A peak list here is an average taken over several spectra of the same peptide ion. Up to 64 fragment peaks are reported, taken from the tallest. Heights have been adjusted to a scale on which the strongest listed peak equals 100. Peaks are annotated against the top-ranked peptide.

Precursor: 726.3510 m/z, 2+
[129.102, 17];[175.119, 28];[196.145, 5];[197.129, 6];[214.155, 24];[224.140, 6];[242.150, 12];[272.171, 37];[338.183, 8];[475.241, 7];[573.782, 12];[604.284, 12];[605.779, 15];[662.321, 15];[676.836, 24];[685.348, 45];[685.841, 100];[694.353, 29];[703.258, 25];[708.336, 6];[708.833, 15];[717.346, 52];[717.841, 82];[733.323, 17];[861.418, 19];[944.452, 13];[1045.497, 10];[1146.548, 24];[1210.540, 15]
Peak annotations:
175.12: y_1
214.16: a_2
224.14: b_2-18
242.15: b_2
338.18: y_2
475.24: y_3
573.78: y_9-64^2
604.28: y_4
605.78: y_9^2
662.32: y_10^2
694.35: prec-64^2
717.35: prec-18^2
717.84: prec-17^2
733.32: y_5
861.42: y_6
944.45: y_7-64
1045.50: y_8-64
1146.55: y_9-64
1210.54: y_9
Putative IDs:
1) QLTTM[Oxidation]KEEHYR [very strong, 99%]
Modifications: oxidation on M5
Protein match: Glutamate synthase [NADPH] large chain (gltB, P09831)

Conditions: Organism(s): Escherichia coli. Fragmentation used: HCD.